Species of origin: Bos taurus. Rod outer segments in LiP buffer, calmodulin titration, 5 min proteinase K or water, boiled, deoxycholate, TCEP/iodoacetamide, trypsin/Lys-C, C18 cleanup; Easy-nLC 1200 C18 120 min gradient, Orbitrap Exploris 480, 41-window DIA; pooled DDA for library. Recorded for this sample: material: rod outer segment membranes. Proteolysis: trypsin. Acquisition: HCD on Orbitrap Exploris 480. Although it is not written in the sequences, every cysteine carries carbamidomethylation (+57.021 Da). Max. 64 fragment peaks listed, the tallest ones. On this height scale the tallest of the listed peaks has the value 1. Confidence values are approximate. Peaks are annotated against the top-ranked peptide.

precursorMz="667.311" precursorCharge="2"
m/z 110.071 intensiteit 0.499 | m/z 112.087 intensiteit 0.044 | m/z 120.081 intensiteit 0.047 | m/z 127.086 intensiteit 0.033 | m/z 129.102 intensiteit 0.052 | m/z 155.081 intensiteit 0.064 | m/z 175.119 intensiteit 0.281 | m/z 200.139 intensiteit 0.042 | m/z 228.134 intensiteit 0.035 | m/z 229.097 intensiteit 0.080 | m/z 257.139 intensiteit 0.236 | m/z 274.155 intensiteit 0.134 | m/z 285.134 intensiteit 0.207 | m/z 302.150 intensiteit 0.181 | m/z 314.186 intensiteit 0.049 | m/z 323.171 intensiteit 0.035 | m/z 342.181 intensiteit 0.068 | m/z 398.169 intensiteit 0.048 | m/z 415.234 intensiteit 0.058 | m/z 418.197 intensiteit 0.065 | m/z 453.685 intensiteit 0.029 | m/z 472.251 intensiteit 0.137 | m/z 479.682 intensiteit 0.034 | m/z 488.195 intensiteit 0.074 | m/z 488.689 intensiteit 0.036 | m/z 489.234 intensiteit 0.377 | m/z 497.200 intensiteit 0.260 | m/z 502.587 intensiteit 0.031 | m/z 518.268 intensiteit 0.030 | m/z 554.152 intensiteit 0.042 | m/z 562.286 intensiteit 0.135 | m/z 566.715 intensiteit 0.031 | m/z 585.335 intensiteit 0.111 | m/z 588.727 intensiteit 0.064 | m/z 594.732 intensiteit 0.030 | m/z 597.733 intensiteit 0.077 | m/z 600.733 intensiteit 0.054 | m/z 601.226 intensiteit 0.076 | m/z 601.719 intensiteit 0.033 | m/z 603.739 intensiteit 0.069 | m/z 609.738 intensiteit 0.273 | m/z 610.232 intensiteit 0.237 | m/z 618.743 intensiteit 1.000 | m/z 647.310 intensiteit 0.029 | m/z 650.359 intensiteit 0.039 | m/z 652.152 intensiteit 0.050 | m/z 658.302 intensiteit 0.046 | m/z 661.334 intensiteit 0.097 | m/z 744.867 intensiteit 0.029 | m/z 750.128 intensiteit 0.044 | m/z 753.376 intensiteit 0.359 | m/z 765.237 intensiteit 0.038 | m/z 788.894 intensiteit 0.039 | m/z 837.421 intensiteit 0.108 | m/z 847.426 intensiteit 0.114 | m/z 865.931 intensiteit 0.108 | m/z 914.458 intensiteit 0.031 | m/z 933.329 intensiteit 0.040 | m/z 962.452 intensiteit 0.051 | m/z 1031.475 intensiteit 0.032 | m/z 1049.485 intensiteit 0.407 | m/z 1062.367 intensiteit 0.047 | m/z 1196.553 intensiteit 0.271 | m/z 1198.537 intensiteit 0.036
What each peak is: 110.071 imm H | 112.087 imm R-NH3 | 120.081 imm F | 175.119 y1 | 257.139 a2 | 285.134 b2 | 518.268 y4 | 647.310 y5 | 658.302 precursor-H2O++ | 847.426 y7 | 962.452 y8 | 1031.475 y9-H2O | 1049.485 y9 | 1196.553 y10
Top candidate: HFSDSLEQTNR (prob. 99%)
Modified residues: none | Bond coverage: 7 of 10 | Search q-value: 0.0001 | Organism: Bos taurus | Precursor neutral mass: 1332.607 Da